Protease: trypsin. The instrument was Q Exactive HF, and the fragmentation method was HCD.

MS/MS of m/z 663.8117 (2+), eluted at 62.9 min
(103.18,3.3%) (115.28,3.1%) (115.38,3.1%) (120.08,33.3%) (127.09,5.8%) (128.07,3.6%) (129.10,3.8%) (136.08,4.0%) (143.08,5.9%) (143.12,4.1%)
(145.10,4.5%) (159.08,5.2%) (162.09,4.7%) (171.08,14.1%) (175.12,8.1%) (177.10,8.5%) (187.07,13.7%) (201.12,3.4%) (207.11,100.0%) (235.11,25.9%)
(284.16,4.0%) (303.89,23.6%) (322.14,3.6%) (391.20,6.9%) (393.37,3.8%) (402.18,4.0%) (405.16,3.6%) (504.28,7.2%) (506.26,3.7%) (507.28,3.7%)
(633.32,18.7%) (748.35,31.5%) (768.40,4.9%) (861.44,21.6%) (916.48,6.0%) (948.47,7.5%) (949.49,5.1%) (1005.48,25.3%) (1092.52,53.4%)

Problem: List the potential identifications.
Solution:
1) SFSGSLDELSER (confidence 0.99)

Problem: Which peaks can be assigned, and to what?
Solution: 207.11 (a2) | 1092.52 (y10) | 120.08 (imm. F) | 748.35 (y6) | 235.11 (b2) | 1005.48 (y9) | 861.44 (y7) | 633.32 (y5) | 175.12 (y1) | 948.47 (y8) | 504.28 (y4) | 391.20 (y3) | 322.14 (b3)

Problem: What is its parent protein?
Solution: Fibrinogen alpha chain (Fga, E9PV24), residues 449 to 460; it is shared, with other genes numbering 1.

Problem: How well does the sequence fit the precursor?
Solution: We calculate m/z 663.8122, so the error is -0.8 ppm.

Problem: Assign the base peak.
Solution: m/z 207.11 corresponds to a2, i.e. the first 2 residues (SF), charge 1+, minus CO.

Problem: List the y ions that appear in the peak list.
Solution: y1, y3, y4, y5, y6, y7, y8, y9 and y10.